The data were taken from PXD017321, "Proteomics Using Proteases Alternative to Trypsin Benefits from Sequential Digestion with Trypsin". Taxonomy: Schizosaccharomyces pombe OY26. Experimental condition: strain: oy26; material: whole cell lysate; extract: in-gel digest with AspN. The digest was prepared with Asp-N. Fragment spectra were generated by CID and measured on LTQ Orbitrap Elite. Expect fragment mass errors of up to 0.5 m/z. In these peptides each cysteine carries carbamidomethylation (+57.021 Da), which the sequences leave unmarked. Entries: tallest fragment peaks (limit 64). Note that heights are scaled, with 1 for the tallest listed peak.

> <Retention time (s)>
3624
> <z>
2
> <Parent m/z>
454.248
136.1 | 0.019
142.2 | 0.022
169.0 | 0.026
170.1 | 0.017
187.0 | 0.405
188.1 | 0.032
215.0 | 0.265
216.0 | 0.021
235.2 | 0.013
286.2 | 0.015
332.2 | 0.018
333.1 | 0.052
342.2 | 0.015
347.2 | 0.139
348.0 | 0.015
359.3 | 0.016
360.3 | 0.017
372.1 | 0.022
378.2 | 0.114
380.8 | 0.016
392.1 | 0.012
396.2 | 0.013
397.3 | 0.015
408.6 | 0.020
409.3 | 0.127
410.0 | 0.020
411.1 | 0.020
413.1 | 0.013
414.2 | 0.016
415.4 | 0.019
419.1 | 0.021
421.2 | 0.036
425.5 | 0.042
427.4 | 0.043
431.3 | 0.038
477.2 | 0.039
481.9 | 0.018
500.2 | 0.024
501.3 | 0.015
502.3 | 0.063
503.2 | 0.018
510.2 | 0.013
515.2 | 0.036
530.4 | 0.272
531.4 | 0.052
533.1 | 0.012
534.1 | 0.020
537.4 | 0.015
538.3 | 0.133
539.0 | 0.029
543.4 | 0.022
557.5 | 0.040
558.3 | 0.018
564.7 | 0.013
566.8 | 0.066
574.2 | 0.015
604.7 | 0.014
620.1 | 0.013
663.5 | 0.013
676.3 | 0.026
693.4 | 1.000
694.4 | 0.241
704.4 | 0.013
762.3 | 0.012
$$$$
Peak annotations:
ion	m/z
y4	431.3
y5	530.4
y6	693.4
y6 2+	347.2
b2	215.0
b3	378.2
b4	477.2
a2	187.0
y5 iso1	531.4
y6 iso1	694.4
Match: DVYVKVNA
Match confidence: 98%
Modifications: none; Formula: C41H66N10O13; Theoretical neutral mass: 906.4811 Da; Explained intensity: 64%; Cleavages seen: 3 of 7; From protein: Probable arginine--tRNA ligase, cytoplasmic (mrs1, O74781); Residues: 220-227; Measured neutral mass: 906.481 Da